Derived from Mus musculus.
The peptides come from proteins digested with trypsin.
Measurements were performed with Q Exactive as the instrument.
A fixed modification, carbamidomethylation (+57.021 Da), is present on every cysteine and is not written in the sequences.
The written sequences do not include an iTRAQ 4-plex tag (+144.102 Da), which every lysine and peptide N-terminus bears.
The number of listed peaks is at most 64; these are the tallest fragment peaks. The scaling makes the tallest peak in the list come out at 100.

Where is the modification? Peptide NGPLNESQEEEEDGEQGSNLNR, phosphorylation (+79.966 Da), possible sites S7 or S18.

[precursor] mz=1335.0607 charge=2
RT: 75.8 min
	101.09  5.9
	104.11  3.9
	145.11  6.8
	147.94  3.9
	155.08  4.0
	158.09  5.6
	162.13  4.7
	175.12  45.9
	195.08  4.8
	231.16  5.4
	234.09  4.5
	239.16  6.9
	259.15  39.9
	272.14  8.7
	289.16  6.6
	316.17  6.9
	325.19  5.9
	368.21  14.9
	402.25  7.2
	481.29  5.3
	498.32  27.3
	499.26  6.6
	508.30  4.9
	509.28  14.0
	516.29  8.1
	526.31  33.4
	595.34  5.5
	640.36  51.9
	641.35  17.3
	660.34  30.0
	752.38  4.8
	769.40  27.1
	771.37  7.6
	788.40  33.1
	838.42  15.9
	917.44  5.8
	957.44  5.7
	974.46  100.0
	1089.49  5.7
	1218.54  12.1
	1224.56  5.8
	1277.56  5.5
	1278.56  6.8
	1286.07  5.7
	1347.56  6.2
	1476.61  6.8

Modification at S7 explains y6 at 660.34, y7 at 788.40 and y9 at 974.46; modification at S18 does not. Site: S7. Peptide: NGPLNES[+79.9663]QEEEEDGEQGSNLNR.

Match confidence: high, 99%
Marked peaks: 175.12 [y1]; 289.16 [y2]; 402.25 [y3]; 516.29 [y4]; 660.34 [y6]; 788.40 [y7]; 917.44 [y8]; 974.46 [y9]; 1089.49 [y10]; 1218.54 [y11]; 1347.56 [y12]; 1476.61 [y13]; 259.15 [b1]; 316.17 [b2]; 526.31 [b4]; 640.36 [b5]; 769.40 [b6]; 158.09 [y1-NH3]; 272.14 [y2-NH3]; 499.26 [y4-NH3]; 771.37 [y7-NH3]; 957.44 [y9-NH3]; 508.30 [b4-H2O]; 509.28 [b4-NH3]; 838.42 [b7-H3PO4]; 1224.56 [b10-H3PO4]; 231.16 [a1]; 498.32 [a4]; 1286.07 [p-H3PO4 2+]; 155.08 [int(GP)]; 325.19 [int(PLN)]; 145.11 [intact tag]